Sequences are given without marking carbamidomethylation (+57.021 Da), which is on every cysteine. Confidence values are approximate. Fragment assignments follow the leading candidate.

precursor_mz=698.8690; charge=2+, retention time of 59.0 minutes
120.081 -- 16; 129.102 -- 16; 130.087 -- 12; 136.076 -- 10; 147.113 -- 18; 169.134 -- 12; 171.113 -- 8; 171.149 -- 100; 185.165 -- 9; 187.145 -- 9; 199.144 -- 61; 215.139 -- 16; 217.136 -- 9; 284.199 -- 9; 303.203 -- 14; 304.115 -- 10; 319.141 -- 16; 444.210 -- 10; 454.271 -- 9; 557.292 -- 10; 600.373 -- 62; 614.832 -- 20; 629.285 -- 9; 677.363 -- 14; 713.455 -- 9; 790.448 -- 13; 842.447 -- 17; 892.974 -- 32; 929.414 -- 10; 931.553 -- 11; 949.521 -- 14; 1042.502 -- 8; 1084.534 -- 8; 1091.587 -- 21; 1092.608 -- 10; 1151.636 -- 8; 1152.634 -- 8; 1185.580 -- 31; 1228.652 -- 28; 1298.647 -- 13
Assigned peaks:
mz,ion
319.141,y2 +HY
929.414,y7
1042.502,y8 +L
171.113,b2 +LG
284.199,b3 +L
120.081,imm F
136.076,imm Y
First choice: LGLALNYSVFHY, 0.85
Modifications: none
Molecular formula: C68H97N15O17
Monoisotopic mass: 1395.7187 Da
Precursor mass error: +3.4 ppm
Bonds covered: 5 of 11
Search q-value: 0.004
Order taken from the database: L1-G2, N6-F10, H11-Y12

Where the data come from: Cysts and early stolons lysed, reduced/alkylated, proteolytically digested and cleaned up; label-free LC-MS/MS on an Orbitrap instrument; data processed in Proteome Discoverer. Sample details: organism: Turritopsis sp; material: cyst; treatment: mechanical injury. The protease here was trypsin. Spectra from LTQ Orbitrap, fragmentation method HCD.